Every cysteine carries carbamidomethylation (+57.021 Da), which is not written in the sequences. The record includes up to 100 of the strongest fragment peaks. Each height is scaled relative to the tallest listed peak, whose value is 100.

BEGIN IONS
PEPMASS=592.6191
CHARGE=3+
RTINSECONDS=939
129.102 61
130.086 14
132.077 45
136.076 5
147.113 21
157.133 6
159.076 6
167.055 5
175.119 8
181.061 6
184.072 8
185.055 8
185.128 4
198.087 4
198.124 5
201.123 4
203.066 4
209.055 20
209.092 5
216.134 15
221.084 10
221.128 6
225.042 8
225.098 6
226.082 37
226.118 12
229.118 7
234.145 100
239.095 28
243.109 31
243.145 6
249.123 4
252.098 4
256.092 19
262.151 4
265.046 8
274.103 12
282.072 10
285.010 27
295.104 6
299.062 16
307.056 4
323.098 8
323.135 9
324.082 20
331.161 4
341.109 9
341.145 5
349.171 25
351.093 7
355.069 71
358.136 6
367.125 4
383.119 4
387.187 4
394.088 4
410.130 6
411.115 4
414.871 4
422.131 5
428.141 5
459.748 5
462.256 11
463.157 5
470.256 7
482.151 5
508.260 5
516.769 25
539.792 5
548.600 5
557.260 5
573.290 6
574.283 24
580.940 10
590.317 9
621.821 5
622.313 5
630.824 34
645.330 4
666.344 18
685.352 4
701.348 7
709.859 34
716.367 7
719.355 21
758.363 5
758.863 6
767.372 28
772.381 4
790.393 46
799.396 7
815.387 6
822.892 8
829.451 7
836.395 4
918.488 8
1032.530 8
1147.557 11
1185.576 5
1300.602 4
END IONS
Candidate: NQDSALDNKAEQLDSK
Reliability: 99%
Next best: -
Theoretical neutral mass: 1774.8333 Da
Precursor mass error: +1.2 ppm
Cleavages seen: 14 of 15
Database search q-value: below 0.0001
Protein match: Exported protein (VSAL_II0821, B6ES89)
Location: 80-95
Species: Aliivibrio salmonicida
Fragment assignments:
- 129.102: y1-H2O
- 130.086: y1-NH3
- 147.113: y1
- 157.133: int(AL-CO)
- 159.076: int(SA)
- 185.055: int(DS-H2O)
- 185.128: int(AL)
- 201.123: int(LD-CO)
- 203.066: int(DS)
- 216.134: y2-H2O
- 225.098: b2-H2O
- 226.082: b2-NH3
- 229.118: int(LD)
- 234.145: y2
- 243.109: b2
- 243.145: int(NK)
- 256.092: int(DSA-H2O)
- 274.103: int(DSA)
- 331.161: y3-H2O
- 341.109: b3-NH3
- 349.171: y3
- 358.136: b3
- 387.187: y7-NH3++
- 428.141: b4-NH3
- 459.748: y8++
- 462.256: y4
- 508.260: y9-NH3++
- 516.769: y9++
- 573.290: y5-NH3
- 574.283: y10++
- 590.317: y5
- 621.821: y11-H2O++
- 622.313: y11-NH3++
- 630.824: y11++
- 666.344: y12++
- 701.348: y6-H2O
- 709.859: y13++
- 719.355: y6
- 758.363: y14-H2O++
- 758.863: y14-NH3++
- 767.372: y14++
- 772.381: y7-H2O
- 790.393: y7
- 822.892: y15-NH3++
- 918.488: y8
- 1032.530: y9
- 1147.557: y10

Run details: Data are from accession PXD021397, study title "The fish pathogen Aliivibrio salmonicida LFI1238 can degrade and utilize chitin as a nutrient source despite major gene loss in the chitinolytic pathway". The sample material stems from Aliivibrio salmonicida LFI1238. Experimental condition: strain: LFI1238; medium: minimal medium with 1% beta-chitin as sole carbon source; time: mid-exponential phase. Protease for the digest: trypsin. Instrument: Q Exactive; fragmentation: HCD.